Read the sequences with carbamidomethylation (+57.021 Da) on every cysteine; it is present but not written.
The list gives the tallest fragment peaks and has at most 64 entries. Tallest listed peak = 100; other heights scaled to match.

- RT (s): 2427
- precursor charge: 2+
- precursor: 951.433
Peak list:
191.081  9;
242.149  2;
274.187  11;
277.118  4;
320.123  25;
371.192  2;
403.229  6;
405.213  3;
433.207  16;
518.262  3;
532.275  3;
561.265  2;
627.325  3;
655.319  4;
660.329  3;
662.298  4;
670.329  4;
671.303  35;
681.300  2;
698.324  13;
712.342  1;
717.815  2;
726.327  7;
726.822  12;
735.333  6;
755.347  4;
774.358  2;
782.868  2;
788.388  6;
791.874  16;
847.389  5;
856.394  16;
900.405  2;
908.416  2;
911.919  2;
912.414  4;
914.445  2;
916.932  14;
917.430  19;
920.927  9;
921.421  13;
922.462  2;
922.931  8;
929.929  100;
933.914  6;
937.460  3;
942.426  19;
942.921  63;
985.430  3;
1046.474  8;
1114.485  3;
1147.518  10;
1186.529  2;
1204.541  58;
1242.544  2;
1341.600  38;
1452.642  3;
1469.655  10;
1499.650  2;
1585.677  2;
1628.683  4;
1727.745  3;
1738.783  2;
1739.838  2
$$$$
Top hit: [Carbamyl]-FELQHGTEEQQEEVR
Estimated probability: 0.99
Lower-ranked matches: none
Explained intensity: 71%; Protein match: Pre-mRNA-processing factor 6 (PRPF6, O94906); Organism: Homo sapiens; Neutral mass: 1900.851 Da
Marked peaks: 191.08 -> b1 | 242.15 -> int(LQ) | 274.19 -> y2 | 320.12 -> b2 | 371.19 -> int(ELQ) | 403.23 -> y3 | 405.21 -> a3 | 433.21 -> b3 | 532.28 -> y4 | 561.27 -> b4 | 660.33 -> y5 | 662.30 -> y11-H2O++ | 670.33 -> a5 | 671.30 -> y11++ | 681.30 -> b5-NH3 | 698.32 -> b5 | 726.33 -> y12-H2O++ | 726.82 -> y12-NH3++ | 735.33 -> y12++ | 755.35 -> b6 | 782.87 -> y13-H2O++ | 788.39 -> y6 | 791.87 -> y13++ | 847.39 -> y14-H2O++ | 856.39 -> b7 | 900.41 -> y7-NH3 | 917.43 -> y7 | 942.43 -> parent-H2O++ | 942.92 -> parent-NH3++ | 985.43 -> b8 | 1046.47 -> y8 | 1114.49 -> b9 | 1147.52 -> y9 | 1186.53 -> y10-H2O | 1204.54 -> y10 | 1242.54 -> b10 | 1341.60 -> y11 | 1452.64 -> y12-NH3 | 1469.66 -> y12 | 1628.68 -> b13 | 1727.75 -> b14

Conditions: Biological source: Homo sapiens. Conditions of this sample: strain: BT-474; material: cultured breast cancer cells; extract: full proteome, hydrophilic strong anion exchange fractionation; fraction: 21. Digestion was done with trypsin. Precursor fragmentation: HCD.